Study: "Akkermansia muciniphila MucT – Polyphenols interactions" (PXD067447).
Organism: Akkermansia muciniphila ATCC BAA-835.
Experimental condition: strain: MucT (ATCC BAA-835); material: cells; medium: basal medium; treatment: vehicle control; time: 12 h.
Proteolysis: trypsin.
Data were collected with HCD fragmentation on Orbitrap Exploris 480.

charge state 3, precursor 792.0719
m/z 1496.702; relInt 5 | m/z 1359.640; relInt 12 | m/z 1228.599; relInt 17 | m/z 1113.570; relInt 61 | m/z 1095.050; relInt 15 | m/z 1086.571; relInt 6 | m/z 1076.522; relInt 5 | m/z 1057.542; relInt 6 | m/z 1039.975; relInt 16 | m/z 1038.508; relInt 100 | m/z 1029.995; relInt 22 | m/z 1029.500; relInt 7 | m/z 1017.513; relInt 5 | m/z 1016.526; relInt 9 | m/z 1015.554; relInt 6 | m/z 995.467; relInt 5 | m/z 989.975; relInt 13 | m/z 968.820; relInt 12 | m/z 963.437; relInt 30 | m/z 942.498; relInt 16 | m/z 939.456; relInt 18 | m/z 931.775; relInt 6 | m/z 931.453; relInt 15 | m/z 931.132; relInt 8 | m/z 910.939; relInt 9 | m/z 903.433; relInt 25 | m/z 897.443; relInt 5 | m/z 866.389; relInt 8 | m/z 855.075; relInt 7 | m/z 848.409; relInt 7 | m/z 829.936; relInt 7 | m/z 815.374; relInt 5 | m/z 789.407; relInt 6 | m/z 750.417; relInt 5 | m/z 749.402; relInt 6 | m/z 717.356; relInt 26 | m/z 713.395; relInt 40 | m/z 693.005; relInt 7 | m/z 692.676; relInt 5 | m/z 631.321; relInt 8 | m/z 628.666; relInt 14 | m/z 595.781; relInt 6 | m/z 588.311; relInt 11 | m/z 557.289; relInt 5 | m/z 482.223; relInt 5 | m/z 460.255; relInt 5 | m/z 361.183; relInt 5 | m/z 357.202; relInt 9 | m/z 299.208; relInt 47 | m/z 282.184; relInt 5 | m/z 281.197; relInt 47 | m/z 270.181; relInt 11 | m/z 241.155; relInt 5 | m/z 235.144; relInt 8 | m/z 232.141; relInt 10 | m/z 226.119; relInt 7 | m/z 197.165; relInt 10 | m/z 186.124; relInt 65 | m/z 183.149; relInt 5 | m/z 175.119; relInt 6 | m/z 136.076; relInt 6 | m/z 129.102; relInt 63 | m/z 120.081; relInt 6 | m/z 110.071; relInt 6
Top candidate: GKLPTGPINHMDPLWEQVEGR
Reliability: 99%
Share of listed intensity explained: 60%
Cleavages seen: 17 of 20
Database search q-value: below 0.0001
Species: Akkermansia muciniphila
Neutral mass: 2373.194 Da
Stretches of unproven order: G1-K2, P7-N9
Peak annotations: 1038.508 y18++ | 186.124 b2+ | 1113.570 y9+ | 299.208 b3+ | 281.197 b3-H2O+ | 717.356 y6+ | 903.433 y7+ | 1029.995 y18-NH3++ | 939.456 y16++ | 1228.599 y10+ | 1095.050 y19++ | 989.975 y17++ | 1359.640 y11+ | 588.311 y5+ | 232.141 y2+ | 910.939 y15++ | 1016.526 y8+ | 631.321 b12++ | 693.005 y18+++ isotope | 1029.500 y18-H2O++ | 110.071 imm H | 175.119 y1+ | 557.289 y9++ | 460.255 y4+ | 282.184 b3-NH3+ | 361.183 y3+ | 1496.702 y12+ | 692.676 y18+++